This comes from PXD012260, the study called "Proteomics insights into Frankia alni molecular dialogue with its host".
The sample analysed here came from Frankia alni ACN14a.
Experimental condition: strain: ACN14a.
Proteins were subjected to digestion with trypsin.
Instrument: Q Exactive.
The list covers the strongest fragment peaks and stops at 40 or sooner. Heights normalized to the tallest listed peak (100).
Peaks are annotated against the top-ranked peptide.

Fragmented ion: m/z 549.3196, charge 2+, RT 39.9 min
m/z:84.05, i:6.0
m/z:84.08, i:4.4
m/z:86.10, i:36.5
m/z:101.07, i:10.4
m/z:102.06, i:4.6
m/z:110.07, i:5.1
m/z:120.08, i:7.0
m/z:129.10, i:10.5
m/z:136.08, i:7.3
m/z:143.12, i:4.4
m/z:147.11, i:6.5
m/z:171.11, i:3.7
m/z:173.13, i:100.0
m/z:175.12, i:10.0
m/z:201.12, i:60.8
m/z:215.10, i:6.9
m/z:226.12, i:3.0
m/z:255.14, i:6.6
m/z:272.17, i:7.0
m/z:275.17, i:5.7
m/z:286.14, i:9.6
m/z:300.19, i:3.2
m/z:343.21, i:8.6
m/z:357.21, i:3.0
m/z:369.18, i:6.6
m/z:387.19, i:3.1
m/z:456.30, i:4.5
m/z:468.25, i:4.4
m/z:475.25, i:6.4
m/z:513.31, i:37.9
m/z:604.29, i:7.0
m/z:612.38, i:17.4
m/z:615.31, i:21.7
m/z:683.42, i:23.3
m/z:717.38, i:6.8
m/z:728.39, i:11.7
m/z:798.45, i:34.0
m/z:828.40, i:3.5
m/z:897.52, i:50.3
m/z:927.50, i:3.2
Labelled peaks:
| m/z | ion |
|---|---|
| 86.10 | imm L/I |
| 143.12 | int. AV-CO |
| 171.11 | int. AV |
| 173.13 | a2 |
| 175.12 | y1 |
| 201.12 | b2 |
| 215.10 | int. VD |
| 255.14 | y2-NH3 |
| 272.17 | y2 |
| 286.14 | int. VDA |
| 300.19 | b3 |
| 343.21 | y3 |
| 456.30 | y4 |
| 468.25 | b5-H2O |
| 513.31 | y5 |
| 612.38 | y6 |
| 683.42 | y7 |
| 798.45 | y8 |
| 897.52 | y9 |
Top candidate: TVVDAVGLAPR
Certainty: 0.99
Calculated monoisotopic mass: 1096.6241 Da
Precursor mass error: +0.5 ppm
Bonds covered: 9 of 10
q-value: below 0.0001
Protein: Transport protein of outer membrane lipoproteins (ABC superfamily, atp_bind) (Partial match) (FRAAL2864, Q0RLU6)
Protein positions: 135-145
Precursor neutral mass: 1096.625 Da
Order not fixed by the main ion series: T1-V2
Probable co-eluting peptide: RLETDLAQLEAEGAK, 3+, precursor 548.62. Ions: y1 147.11, y3 275.17, y5 475.25, y6 604.29, b5 615.31, y7 717.38, b6 728.39, b8 927.50